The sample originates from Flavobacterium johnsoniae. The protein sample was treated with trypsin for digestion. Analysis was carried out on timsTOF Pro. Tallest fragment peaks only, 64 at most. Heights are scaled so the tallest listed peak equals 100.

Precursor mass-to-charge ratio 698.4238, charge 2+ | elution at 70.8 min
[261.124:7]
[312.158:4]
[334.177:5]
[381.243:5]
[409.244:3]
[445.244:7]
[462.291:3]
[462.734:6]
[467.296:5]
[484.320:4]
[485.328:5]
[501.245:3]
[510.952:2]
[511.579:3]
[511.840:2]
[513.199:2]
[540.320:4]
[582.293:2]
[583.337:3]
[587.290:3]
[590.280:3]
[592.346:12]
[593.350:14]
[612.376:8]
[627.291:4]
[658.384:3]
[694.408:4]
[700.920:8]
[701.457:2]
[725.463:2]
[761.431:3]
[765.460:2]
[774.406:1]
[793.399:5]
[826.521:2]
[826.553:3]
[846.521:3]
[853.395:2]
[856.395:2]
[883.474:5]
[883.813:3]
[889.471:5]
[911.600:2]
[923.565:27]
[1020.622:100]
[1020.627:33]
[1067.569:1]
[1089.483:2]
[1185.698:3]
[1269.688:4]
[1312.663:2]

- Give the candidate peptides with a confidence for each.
    VLYPPTIQPVLR | near certain, 99%

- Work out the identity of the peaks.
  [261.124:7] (internal YP)
[312.158:4] (?)
[334.177:5] (?)
[381.243:5] (?)
[409.244:3] (internal PPTI)
[445.244:7] (?)
[462.291:3] (y8 2+)
[462.734:6] (?)
[467.296:5] (y4-NH3)
[484.320:4] (y4)
[485.328:5] (?)
[501.245:3] (?)
[510.952:2] (?)
[511.579:3] (?)
[511.840:2] (?)
[513.199:2] (?)
[540.320:4] (?)
[582.293:2] (?)
[583.337:3] (y10-H2O 2+)
[587.290:3] (?)
[590.280:3] (?)
[592.346:12] (y10 2+)
[593.350:14] (?)
[612.376:8] (y5)
[627.291:4] (?)
[658.384:3] (?)
[694.408:4] (?)
[700.920:8] (?)
[701.457:2] (?)
[725.463:2] (y6)
[761.431:3] (?)
[765.460:2] (?)
[774.406:1] (?)
[793.399:5] (?)
[826.521:2] (y7)
[826.553:3] (?)
[846.521:3] (?)
[853.395:2] (?)
[856.395:2] (?)
[883.474:5] (?)
[883.813:3] (?)
[889.471:5] (?)
[911.600:2] (?)
[923.565:27] (y8)
[1020.622:100] (y9)
[1020.627:33] (?)
[1067.569:1] (?)
[1089.483:2] (?)
[1185.698:3] (?)
[1269.688:4] (?)
[1312.663:2] (?)

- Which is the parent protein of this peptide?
  Bifunctional aspartate kinase/homoserine dehydrogenase I (BKM63_13825, A0A1J7BSB9), residues 263 to 274; it is shared, with other genes numbering 1.

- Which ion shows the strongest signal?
  The peak at m/z 1020.622 is the ion y9, which here means the last 9 residues (PPTIQPVLR), charge 1+.

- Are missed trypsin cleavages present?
  Zero.

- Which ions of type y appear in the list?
  y4, y5, y6, y7, y8, y9 and y10.